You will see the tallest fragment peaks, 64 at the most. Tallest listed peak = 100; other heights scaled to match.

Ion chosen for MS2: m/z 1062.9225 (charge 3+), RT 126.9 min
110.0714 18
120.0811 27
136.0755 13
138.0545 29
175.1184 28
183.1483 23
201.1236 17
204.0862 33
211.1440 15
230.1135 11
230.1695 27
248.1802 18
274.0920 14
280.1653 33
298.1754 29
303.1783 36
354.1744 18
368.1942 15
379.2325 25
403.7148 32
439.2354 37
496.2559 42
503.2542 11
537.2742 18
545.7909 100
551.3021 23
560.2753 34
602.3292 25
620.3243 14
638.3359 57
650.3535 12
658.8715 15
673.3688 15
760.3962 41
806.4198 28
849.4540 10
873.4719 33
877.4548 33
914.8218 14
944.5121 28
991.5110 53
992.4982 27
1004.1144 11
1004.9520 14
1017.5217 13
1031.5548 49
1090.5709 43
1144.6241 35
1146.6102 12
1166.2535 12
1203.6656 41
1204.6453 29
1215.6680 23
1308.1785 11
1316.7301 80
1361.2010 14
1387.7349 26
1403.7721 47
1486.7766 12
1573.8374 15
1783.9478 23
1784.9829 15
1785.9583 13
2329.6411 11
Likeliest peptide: (+229.16)-SSFSPAANVLLSPLSVATALSALSLGAEQR
P(correct): 0.99
Runners-up: nothing close
Modifications: a TMT 6/10/11-plex tag on the N-terminus
Precursor mass error: -1.3 ppm
Bonds covered: 23 of 29
Source protein: Serpin family F member 1 (SERPINF1, A0A8C0PWC9)
Location: 70-99
Organism: Canis lupus
Observed mass: 3185.746 Da
Residues the ladder does not order: S1-F3, P5-A6, P13-L14, S15-V16, A27-E28
Ion assignments:
imm(F) 120.08
y1 175.12
int(PL-CO) 183.15
int(LS) 201.12
int(PL) 211.14
cleaved tag 230.17
int(LSP-H2O) 280.17
int(LSP) 298.18
y2 303.18
int(PAAN) 354.17
y4 503.25
b3 551.30
y5 560.28
b4-H2O 620.32
b4 638.34
y13-NH3++ 650.35
y13++ 658.87
y6 673.37
y7 760.40
b6 806.42
y8 873.47
b7 877.45
y9 944.51
b8 991.51
y10 1031.55
b9 1090.57
y11 1144.62
b10 1203.67
y12 1215.67
b11 1316.73
y14 1387.73
b12 1403.77
y16 1573.84

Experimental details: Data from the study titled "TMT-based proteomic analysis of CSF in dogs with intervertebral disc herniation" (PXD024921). Source species: Canis lupus familiaris. Protein cleavage by trypsin. MS used: Q Exactive Plus.